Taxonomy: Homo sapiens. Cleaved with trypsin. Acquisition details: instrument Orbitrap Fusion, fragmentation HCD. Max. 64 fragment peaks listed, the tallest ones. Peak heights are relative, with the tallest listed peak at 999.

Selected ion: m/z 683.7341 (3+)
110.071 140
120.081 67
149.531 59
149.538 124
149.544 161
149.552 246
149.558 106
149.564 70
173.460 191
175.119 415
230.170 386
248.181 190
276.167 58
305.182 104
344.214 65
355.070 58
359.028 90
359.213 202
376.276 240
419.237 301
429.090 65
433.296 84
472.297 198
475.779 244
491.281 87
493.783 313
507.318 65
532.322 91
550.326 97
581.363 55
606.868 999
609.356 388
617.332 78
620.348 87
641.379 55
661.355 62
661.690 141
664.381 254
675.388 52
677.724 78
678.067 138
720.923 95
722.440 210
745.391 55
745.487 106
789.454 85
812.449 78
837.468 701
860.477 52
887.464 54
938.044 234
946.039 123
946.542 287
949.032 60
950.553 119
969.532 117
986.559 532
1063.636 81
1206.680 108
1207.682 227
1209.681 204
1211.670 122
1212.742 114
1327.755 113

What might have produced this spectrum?
(tmt)-ELHIN(deam)LIPNK(tmt)QDR
Confidence in the match: 99%

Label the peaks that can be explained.
m/z 175.12: y1
m/z 986.56: y6
m/z 493.78: y6++
m/z 550.33: y7++
m/z 606.87: y8++
m/z 1327.76: y9
m/z 664.38: y9++
m/z 720.92: y10++
m/z 789.45: y11++
m/z 359.21: b1
m/z 472.30: b2
m/z 609.36: b3
m/z 305.18: b3++
m/z 722.44: b4
m/z 837.47: b5
m/z 419.24: b5++
m/z 950.55: b6
m/z 475.78: b6++
m/z 1063.64: b7
m/z 532.32: b7++
m/z 938.04: b12++
m/z 969.53: y6-NH3
m/z 581.36: a3
m/z 677.72: parent-H2O+++
m/z 812.45: int PNK(tmt)QD
m/z 110.07: immonium H
m/z 230.17: cleaved tag

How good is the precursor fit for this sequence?
m/z (calc) = 683.7334; error = +1.0 ppm.